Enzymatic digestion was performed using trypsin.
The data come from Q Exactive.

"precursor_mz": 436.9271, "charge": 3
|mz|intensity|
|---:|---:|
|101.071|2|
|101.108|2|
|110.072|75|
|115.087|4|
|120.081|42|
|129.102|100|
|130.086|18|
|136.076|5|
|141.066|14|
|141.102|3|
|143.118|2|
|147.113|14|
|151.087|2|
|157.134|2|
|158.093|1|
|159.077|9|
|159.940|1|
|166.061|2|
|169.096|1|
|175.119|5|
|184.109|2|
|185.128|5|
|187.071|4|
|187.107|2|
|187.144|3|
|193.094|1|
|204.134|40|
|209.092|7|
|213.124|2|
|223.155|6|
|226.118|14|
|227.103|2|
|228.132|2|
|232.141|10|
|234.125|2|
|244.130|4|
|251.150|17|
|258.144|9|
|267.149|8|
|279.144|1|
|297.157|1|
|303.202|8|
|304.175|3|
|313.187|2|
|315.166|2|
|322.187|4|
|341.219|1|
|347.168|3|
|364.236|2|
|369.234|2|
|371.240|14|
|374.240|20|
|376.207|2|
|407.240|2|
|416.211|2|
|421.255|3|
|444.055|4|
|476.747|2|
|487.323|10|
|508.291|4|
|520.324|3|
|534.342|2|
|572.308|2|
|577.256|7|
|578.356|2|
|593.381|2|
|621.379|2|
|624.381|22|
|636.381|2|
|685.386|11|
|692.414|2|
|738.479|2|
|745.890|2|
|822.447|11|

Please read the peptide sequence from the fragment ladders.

From precursor m/z 436.9271 and charge 3+, the neutral mass comes to 1307.759 Da.

y series, reading in from the C-terminus, initial value water plus a proton (19.018):
y1 147.113: +128.095 = K
y2 204.134: +57.021 = G
y3 303.202: +99.068 = V
y4 374.240: +71.038 = A
y5 487.323: +113.083 = L/I
y6 624.381: +137.058 = H
From the final y ion to the full peptide (MH+): 684.39 = a gap of unknown composition

b series from the N-terminal end, starting value H+ (1.007):
b? 187.071: +186.064 = perhaps W, or A + D, or E + G (order unknown)
b? 315.166: +128.095 = K
b? 416.211: +101.045 = T
b? 572.308: +156.097 = perhaps R, or G + V (order unknown)
b? 685.386: +113.078 = L/I
b? 822.447: +137.061 = H

So far the sequence reads (186.064 Da)KT(156.097 Da)LHLAVGK, with masses in place of the unread parts. Read L as L or I.

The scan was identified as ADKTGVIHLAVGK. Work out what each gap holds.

186.064 Da is AD, whose residues add up to 186.064.
156.097 Da is GV, whose residues add up to 156.090.
Its calculated mass is 1307.756 Da, and the precursor gives 1307.759.

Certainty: very strong, 99%
Fragment annotation:
147.11,y1 +K
204.13,y2 +G
303.20,y3 +V
374.24,y4 +A
487.32,y5 +L
624.38,y6 +H
369.23,y7++ +I
187.07,b2 +AD
315.17,b3 +K
416.21,b4 +T
572.31,b6 +GV
685.39,b7 +I
822.45,b8 +H
129.10,y1-H2O
130.09,y1-NH3
187.11,y2-NH3
297.16,b3-H2O
159.08,a2
157.13,internal LA-CO
185.13,internal LA
223.16,internal IH-CO
228.13,internal AVG
244.13,internal DK
251.15,internal IH
258.14,internal TGV
322.19,internal HLA
341.22,internal LAVG
364.24,internal IHL
407.24,internal GVIH
421.26,internal HLAV
101.11,K immonium
110.07,H immonium